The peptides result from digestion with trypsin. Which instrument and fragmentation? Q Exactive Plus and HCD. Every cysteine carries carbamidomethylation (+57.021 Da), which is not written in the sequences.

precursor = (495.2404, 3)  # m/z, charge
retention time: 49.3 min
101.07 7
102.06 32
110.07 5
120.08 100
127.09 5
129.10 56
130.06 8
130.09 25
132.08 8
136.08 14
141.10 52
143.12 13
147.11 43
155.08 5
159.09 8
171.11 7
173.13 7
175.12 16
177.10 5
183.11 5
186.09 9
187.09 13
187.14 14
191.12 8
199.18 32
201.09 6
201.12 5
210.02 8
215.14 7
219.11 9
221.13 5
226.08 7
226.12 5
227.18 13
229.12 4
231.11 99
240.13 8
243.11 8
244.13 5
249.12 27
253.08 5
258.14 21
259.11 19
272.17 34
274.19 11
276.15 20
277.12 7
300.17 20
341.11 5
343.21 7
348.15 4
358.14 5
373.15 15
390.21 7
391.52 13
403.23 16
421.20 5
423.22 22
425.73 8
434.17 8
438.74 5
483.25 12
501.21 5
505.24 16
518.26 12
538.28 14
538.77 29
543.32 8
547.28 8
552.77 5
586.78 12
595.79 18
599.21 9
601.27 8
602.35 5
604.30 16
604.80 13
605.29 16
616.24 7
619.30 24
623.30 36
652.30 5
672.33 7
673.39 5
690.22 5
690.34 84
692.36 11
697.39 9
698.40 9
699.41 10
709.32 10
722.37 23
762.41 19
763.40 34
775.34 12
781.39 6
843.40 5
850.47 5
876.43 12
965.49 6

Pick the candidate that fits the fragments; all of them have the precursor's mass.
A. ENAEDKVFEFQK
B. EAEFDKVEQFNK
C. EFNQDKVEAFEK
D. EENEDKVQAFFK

C
Ion matches (b and y): 1 for A, 2 for B, 11 for C and 3 for D.

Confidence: confident
Peak assignments: imm(Q) = 101.07; a1 = 102.06; imm(F) = 120.08; y1-H2O = 129.10; y1-NH3 = 130.09; y1 = 147.11; a2 = 249.12; y2-H2O = 258.14; b2-H2O = 259.11; y2 = 276.15; b2 = 277.12; internal-EAF = 348.15; internal-NQD = 358.14; b3-H2O = 373.15; y3 = 423.22; y7++ = 425.73; y8++ = 483.25; b4-H2O = 501.21; y9-H2O++ = 538.28; y9-NH3++ = 538.77; y10++ = 604.30; y5-H2O = 605.29; b5-H2O = 616.24; y5 = 623.30; y6 = 722.37; b7-H2O = 843.40; y7 = 850.47; y8 = 965.49